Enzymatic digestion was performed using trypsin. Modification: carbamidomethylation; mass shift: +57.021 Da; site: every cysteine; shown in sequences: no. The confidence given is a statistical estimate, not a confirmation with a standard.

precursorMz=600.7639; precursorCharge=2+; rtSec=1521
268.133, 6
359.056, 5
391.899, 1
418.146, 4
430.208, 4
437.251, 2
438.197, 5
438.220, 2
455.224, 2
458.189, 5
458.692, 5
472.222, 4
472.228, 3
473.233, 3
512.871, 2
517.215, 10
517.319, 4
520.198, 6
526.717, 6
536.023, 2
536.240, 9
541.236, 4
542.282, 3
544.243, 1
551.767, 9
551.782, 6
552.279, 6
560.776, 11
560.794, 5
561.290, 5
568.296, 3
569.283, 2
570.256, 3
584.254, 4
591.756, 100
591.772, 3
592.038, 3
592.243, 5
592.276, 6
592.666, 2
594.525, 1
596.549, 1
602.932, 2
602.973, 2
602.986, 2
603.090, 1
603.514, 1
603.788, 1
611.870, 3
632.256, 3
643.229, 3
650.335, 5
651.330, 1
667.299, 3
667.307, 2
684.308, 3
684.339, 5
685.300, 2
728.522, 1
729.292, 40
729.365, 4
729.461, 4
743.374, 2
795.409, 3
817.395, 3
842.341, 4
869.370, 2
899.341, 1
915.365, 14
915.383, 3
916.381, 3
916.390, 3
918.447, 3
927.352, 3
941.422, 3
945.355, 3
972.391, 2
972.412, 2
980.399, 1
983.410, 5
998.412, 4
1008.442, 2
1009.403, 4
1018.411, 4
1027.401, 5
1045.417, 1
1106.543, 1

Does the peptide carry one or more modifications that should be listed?
Yes, namely phosphorylation on Y6.

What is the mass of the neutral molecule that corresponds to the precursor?
Neutral mass = 2 × (m/z − 1.00728) = 1199.513 Da.

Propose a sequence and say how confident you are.
ERWPDY(ph)VR
Estimated confidence: secure

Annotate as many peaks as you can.
517.215 → y3
729.292 → y5
915.383 → y6
458.189 → y6^2
536.240 → y7^2
472.228 → b3
569.283 → b4
684.308 → b5
927.352 → b6
899.341 → a6
551.782 → prec-98^2
591.756 → prec-18^2
592.243 → prec-17^2
552.279 → prec-98^2 M+1
916.390 → y6 M+1

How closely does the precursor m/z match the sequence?
The theoretical value, m/z 600.7635, yields a relative error of +0.6 ppm.

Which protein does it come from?
ATP-dependent DNA/RNA helicase DHX36 (DHX36, Q9H2U1), residues 441 to 448.

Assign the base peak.
The peak at m/z 591.756 is prec-18^2: the whole peptide after loss of water.

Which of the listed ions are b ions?
b3, b4, b5 and b6.